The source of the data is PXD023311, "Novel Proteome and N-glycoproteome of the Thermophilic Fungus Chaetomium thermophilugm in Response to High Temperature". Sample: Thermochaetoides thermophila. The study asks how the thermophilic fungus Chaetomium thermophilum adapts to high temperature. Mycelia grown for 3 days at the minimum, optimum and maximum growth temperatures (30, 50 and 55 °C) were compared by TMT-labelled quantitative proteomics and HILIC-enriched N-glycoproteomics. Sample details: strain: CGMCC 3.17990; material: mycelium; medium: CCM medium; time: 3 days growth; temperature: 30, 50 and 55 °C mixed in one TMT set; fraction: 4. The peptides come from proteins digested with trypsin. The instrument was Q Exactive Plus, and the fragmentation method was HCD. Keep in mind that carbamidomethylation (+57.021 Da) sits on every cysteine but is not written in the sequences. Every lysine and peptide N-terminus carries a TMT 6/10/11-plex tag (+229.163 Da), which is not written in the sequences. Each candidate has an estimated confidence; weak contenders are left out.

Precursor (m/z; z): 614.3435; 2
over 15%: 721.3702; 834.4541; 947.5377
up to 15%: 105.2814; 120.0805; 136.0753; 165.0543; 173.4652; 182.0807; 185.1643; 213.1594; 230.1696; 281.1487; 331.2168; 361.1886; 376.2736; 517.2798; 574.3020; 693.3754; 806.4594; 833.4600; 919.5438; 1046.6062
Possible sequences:
1. TGEGFLLVY (0.99)
Modified residues: only the fixed ones
Precursor error: -2.1 ppm
Bonds covered: 7 of 8
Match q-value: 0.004
From protein: Ras-like protein (CTHT_0039070, G0S3W0)
Position in protein: 79-87
Taxon: Chaetomium thermophilum
Neutral mass: 1226.672 Da
Fragment matches:
834.4541  b6+
721.3702  b5+
947.5377  b7+
574.3020  b4+
806.4594  a6+
693.3754  a5+
281.1487  y2+
182.0807  y1+
120.0805  imm(F)
919.5438  a7+
185.1643  int LV-CO
517.2798  b3+
136.0753  imm(Y)
213.1594  int LV
230.1696  cleaved tag
1046.6062  b8+
331.2168  b1+